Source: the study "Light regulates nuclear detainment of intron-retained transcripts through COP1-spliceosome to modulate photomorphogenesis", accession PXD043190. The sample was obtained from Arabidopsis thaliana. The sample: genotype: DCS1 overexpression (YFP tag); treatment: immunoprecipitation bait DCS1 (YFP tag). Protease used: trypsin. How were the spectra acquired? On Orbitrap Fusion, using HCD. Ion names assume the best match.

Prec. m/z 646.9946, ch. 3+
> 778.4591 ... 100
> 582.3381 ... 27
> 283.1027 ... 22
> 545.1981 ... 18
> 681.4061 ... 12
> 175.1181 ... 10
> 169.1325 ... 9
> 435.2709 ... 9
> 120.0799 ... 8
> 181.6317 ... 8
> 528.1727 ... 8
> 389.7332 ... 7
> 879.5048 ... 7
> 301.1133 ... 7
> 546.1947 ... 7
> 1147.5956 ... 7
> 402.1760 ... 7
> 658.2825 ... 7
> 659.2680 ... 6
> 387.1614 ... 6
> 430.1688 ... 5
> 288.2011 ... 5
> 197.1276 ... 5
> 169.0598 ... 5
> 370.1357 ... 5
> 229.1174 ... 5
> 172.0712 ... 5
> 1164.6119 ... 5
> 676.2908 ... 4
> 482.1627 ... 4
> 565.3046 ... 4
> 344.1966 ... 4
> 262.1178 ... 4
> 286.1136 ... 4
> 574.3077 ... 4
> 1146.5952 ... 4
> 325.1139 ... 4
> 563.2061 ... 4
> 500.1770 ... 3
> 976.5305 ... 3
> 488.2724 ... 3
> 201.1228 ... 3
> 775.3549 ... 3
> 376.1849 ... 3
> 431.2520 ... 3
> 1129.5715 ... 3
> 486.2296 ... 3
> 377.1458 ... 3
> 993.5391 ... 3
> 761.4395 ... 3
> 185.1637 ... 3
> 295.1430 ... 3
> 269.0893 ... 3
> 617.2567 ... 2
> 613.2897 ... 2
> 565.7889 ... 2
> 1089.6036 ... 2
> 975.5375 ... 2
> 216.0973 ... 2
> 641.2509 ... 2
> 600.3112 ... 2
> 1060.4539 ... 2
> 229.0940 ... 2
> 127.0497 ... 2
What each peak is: 175.1181 y1 +R | 288.2011 y2 +I | 435.2709 y3 +F | 582.3381 y4 +F | 681.4061 y5 +V | 778.4591 y6 +P | 389.7332 y6++ | 879.5048 y7 +T | 993.5391 y8 +N | 1164.6119 y10 +GN | 301.1133 b3 +EGN | 563.2061 b5 +FD | 676.2908 b6 +L | 775.3549 b7 +V | 1060.4539 b10 +GNN | 565.3046 y4-NH3 | 761.4395 y6-NH3 | 431.2520 y7-H2O++ | 975.5375 y8-H2O | 976.5305 y8-NH3 | 488.2724 y8-H2O++ | 1146.5952 y10-H2O | 1147.5956 y10-NH3 | 169.0598 b2-H2O | 283.1027 b3-H2O | 430.1688 b4-H2O | 545.1981 b5-H2O | 658.2825 b6-H2O | 659.2680 b6-NH3 | 169.1325 internal PV-CO | 172.0712 internal GN | 197.1276 internal PV | 201.1228 internal DL-CO | 216.0973 internal NT | 229.0940 internal NN | 229.1174 internal DL | 262.1178 internal NF | 286.1136 internal GNN | 295.1430 internal FF | 344.1966 internal PVF | 376.1849 internal FDL | 377.1458 internal NFD | 387.1614 internal GNNT | 120.0799 immonium F
Peptide candidates:
* EGNFDLVGNNTPVFFIR	confident, 99%
Mods: none
Calculated mass: 1937.9636 Da
Precursor error: -0.8 ppm
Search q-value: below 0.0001
Neutral mass: 1937.962 Da
Order not fixed by the main ion series: E1-N3, F4-D5, G8-N9